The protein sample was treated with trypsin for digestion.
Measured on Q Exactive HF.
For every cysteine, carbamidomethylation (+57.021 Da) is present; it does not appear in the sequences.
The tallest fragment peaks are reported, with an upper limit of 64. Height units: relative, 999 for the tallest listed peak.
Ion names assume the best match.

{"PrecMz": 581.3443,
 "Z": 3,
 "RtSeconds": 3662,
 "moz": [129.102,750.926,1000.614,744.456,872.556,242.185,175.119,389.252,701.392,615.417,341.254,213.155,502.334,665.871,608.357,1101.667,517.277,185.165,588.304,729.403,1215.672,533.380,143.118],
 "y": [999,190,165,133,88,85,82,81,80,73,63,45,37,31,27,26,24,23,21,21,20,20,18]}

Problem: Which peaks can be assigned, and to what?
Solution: 175.119 [y1]; 242.185 [b2]; 341.254 [b3]; 389.252 [y3]; 502.334 [y4]; 608.357 [y11++]; 615.417 [y5]; 665.871 [y12++]; 701.392 [y13++]; 744.456 [y6]; 750.926 [y14++]; 872.556 [y7]; 1000.614 [y9]; 1101.667 [y10]

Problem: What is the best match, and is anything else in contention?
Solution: LKVADNTGAKELLTIR
Confidence: firm, 99%

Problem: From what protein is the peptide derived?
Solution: Large ribosomal subunit protein uL14 (rplN, A0A147EWC1, Microbacterium testaceum), residues 8 to 23 (other genes whose proteins hold it: 1).

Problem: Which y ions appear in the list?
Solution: y1, y3, y4, y5, y6, y7, y9, y10, y11, y12, y13 and y14.

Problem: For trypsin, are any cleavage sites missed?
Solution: Cleavage did not occur after K2 and K10; the total is 2.